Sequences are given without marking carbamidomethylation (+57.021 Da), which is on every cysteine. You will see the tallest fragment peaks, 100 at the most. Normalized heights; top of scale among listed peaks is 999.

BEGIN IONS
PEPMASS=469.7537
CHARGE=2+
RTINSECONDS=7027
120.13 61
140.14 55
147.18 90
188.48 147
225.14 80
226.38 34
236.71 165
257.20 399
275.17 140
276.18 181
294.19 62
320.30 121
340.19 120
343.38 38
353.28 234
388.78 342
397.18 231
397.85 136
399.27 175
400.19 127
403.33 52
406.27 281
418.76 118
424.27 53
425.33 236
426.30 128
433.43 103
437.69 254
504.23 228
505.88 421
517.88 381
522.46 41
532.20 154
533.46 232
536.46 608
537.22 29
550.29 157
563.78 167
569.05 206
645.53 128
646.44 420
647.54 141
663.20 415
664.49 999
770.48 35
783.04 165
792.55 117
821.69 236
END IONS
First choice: [Formyl]-VFQFLEK
Certainty: fairly high
Modifications: formylation on the N-terminus; Formula: C46H67N9O12; Calculated monoisotopic mass: 937.4909 Da; Precursor mass error: +2.1 ppm; Share of listed intensity explained: 39%; Bond coverage: 6 of 6; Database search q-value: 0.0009; Precursor neutral mass: 937.493 Da; Order taken from the database: none
Assignments:
| m/z | ion |
|---|---|
| 147.18 | y1 |
| 276.18 | y2 |
| 536.46 | y4 |
| 664.49 | y5 |
| 406.27 | y6 2+ |
| 275.17 | b2 |
| 403.33 | b3 |
| 550.29 | b4 |
| 663.20 | b5 |
| 792.55 | b6 |
| 257.20 | b2-H2O |
| 532.20 | b4-H2O |
| 120.13 | imm F |

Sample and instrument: Derived from Homo sapiens. Sample conditions: material: blood plasma, immunodepleted of 14 abundant proteins. Proteolysis was carried out with trypsin. Fragmentation by CID; spectra measured on LTQ Orbitrap Elite. Fragments were measured at unit resolution, so match them within 0.5 m/z.